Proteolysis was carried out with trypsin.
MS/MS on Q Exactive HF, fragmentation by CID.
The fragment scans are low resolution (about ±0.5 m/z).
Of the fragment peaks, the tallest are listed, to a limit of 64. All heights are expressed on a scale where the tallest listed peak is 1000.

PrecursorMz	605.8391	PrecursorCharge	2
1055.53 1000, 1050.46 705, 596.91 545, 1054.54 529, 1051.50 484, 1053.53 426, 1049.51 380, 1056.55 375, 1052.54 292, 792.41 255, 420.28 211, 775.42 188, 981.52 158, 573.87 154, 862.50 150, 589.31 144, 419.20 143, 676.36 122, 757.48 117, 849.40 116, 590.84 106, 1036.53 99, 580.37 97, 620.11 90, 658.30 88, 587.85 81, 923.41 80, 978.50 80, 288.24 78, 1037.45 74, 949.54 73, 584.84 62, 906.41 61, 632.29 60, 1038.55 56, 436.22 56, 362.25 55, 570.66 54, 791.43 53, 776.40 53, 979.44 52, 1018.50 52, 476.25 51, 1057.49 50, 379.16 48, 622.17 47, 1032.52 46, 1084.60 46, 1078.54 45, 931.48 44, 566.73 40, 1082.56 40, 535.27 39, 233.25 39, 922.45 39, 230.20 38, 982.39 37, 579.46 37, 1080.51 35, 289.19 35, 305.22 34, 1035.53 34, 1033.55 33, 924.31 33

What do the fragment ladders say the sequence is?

The precursor appears at m/z 605.8391 with charge 2+; its neutral mass is 1209.664 Da.

y series, reading in from the C-terminus, initial value water plus a proton (19.018):
y 436.22: +417.20 = a stretch of undetermined residues
y 535.27: +99.05 = V
y 792.41: +257.14 = a gap that could be A + W, or C(+57.02) + P, or E + Q, or R + T
y 849.40: +56.99 = G
The gap from the last y ion to the whole peptide (MH+) is 361.27, which corresponds to G with the terminal +304.21

b ladder (N-terminus first), start = proton (1.007):
b1 362.25: +361.24 = G with the terminal +304.21
b2 419.20: +56.95 = G
b3 476.25: +57.05 = G
b4 589.31: +113.06 = L/I
b5 676.36: +87.05 = S
b6 775.42: +99.06 = V
b7 862.50: +87.08 = S
b8 949.54: +87.04 = S
b9 1036.53: +86.99 = S
Beyond the last b ion, up to the whole peptide (MH+, less water): 156.13 = R

With a calculated mass of 1209.664 Da, (tmtpro)-GGGLSVSSSR is the matched peptide. Telling L from I takes more than these masses.

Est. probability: 0.99
Marked peaks: b1 at 362.25, b2 at 419.20, y4 at 436.22, b3 at 476.25, y5 at 535.27, b4 at 589.31, precursor-H2O++ at 596.91, b5-H2O at 658.30, b5 at 676.36, b6-H2O at 757.48, b6 at 775.42, b6 M+1 at 776.40, y8 at 792.41, y9 at 849.40, b7 at 862.50, b8-H2O at 931.48, b8 at 949.54, b9-H2O at 1018.50, b9 at 1036.53, b9 M+1 at 1037.45